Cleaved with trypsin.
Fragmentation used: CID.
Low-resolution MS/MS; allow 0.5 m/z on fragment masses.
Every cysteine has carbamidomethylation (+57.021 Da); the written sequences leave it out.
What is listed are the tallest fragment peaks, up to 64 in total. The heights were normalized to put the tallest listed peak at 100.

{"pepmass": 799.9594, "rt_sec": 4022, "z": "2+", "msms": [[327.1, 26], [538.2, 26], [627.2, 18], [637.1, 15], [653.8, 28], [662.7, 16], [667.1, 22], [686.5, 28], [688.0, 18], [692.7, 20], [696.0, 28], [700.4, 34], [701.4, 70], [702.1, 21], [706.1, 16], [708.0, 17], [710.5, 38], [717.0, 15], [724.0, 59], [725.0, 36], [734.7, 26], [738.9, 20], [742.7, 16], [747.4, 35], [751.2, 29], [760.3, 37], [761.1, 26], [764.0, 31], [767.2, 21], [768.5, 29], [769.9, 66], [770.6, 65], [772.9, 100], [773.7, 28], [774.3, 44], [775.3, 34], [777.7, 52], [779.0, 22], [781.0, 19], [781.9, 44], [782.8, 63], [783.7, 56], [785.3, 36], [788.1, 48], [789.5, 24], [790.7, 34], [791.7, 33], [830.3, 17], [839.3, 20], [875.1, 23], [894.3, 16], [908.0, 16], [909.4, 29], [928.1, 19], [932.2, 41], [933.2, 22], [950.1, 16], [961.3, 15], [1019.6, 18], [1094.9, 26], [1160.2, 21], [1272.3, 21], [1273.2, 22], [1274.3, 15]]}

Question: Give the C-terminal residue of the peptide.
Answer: K, lysine.

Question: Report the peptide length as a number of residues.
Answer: Peptide length = 17 residues.

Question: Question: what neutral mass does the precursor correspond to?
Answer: In daltons, 1597.904, from (m/z − 1.00728) × 2.

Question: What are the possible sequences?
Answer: NLVLGGIGGITVVDGSK - 99%

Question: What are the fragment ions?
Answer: 327.1 = b3, 667.1 = b7, 706.1 = b8-H2O, 724.0 = b8, 725.0 = b8 M+1, 742.7 = y16 2+, 790.7 = p-H2O 2+, 875.1 = y9, 894.3 = b10, 932.2 = y10, 933.2 = y10 M+1, 1272.3 = y14

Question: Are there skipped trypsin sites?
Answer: No missed cleavages.

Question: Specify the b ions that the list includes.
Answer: b3, b7, b8 and b10.

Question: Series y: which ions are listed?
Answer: y9, y10, y14 and y16.

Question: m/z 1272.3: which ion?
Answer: At m/z 1272.3: y14, corresponding to the last 14 residues (LGGIGGITVVDGSK), charge 1+.